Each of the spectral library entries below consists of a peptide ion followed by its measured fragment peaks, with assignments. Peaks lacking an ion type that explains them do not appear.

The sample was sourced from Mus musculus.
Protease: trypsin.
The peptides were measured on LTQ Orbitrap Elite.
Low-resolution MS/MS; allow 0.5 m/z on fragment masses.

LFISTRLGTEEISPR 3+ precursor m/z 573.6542
233.1 ... 22% a2+,
261.1 ... 19% b2+,
272.3 ... 5% y2+,
359.2 ... 15% y3+,
472.4 ... 10% y4+,
495.3 ... 8% b9++,
501.3 ... 7% y9++,
562.2 ... 8% b5+,
624.5 ... 16% b11++,
673.5 ... 48% y12++,
730.0 ... 100% y13++
Posterior probability: 99%

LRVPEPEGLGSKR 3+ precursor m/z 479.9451
253.2 ... 7% b2-NH3+,
270.3 ... 6% b2+,
280.8 ... 6% y5++,
298.1 ... 10% b5++,
309.1 ... 35% y6++,
369.2 ... 10% b3+,
411.4 ... 11% b7++,
422.4 ... 100% y8++,
439.8 ... 14% b8++,
447.2 ... 68% y4+,
448.3 ... 18% y4+ M+1,
496.3 ... 15% b9++,
595.4 ... 65% b5+,
596.3 ... 27% b5+ M+1,
617.4 ... 35% y6+,
618.3 ... 17% y6+ M+1,
821.5 ... 12% b7+,
822.6 ... 6% b7+ M+1,
843.4 ... 9% y8+,
878.6 ... 14% b8+,
879.4 ... 6% b8+ M+1
Posterior probability: 99%